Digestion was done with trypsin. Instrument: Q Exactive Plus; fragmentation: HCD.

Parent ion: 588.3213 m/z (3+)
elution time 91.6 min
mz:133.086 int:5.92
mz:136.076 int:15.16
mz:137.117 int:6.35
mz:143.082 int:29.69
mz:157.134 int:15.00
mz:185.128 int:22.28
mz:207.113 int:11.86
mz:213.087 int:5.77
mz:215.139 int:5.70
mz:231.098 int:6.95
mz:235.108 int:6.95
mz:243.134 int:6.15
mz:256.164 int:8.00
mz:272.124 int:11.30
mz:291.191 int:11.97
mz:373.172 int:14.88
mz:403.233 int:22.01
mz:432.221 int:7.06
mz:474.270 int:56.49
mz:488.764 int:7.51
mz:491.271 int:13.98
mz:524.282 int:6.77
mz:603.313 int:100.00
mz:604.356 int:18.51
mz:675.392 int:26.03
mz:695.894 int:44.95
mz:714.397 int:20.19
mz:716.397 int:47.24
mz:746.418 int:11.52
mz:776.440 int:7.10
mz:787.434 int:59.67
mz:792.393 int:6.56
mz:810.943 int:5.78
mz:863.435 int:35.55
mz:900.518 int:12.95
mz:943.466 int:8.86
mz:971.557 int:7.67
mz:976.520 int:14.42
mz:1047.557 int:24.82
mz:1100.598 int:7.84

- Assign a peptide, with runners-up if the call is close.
  AAETPGK[Label:13C(6)15N(2)]EAIAIEAFAR[Label:13C(6)15N(4)]
Match confidence: near certain, 99%

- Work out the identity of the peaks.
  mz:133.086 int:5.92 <unassigned>
mz:136.076 int:15.16 <unassigned>
mz:137.117 int:6.35 <unassigned>
mz:143.082 int:29.69 <b2>
mz:157.134 int:15.00 <unassigned>
mz:185.128 int:22.28 <y1>
mz:207.113 int:11.86 <unassigned>
mz:213.087 int:5.77 <internal ET-H2O>
mz:215.139 int:5.70 <internal IE-CO>
mz:231.098 int:6.95 <internal ET>
mz:235.108 int:6.95 <unassigned>
mz:243.134 int:6.15 <internal IE>
mz:256.164 int:8.00 <y2>
mz:272.124 int:11.30 <b3>
mz:291.191 int:11.97 <internal PGK[Label:13C(6)15N(2)]>
mz:373.172 int:14.88 <b4>
mz:403.233 int:22.01 <y3>
mz:432.221 int:7.06 <b9^2>
mz:474.270 int:56.49 <y4>
mz:488.764 int:7.51 <b10^2>
mz:491.271 int:13.98 <internal PGK[Label:13C(6)15N(2)]EA>
mz:524.282 int:6.77 <b11^2>
mz:603.313 int:100.00 <y5>
mz:604.356 int:18.51 <internal PGK[Label:13C(6)15N(2)]EAI>
mz:675.392 int:26.03 <unassigned>
mz:695.894 int:44.95 <y13^2>
mz:714.397 int:20.19 <unassigned>
mz:716.397 int:47.24 <y6>
mz:746.418 int:11.52 <y14^2>
mz:776.440 int:7.10 <unassigned>
mz:787.434 int:59.67 <y7>
mz:792.393 int:6.56 <b8>
mz:810.943 int:5.78 <y15^2>
mz:863.435 int:35.55 <b9>
mz:900.518 int:12.95 <y8>
mz:943.466 int:8.86 <unassigned>
mz:971.557 int:7.67 <y9>
mz:976.520 int:14.42 <b10>
mz:1047.557 int:24.82 <b11>
mz:1100.598 int:7.84 <y10>

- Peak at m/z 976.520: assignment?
  The peak at m/z 976.520 belongs to b10, i.e. the first 10 residues (AAETPGKEAI), charge 1+.

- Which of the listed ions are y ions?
  y1, y2, y3, y4, y5, y6, y7, y8, y9, y10, y13, y14 and y15.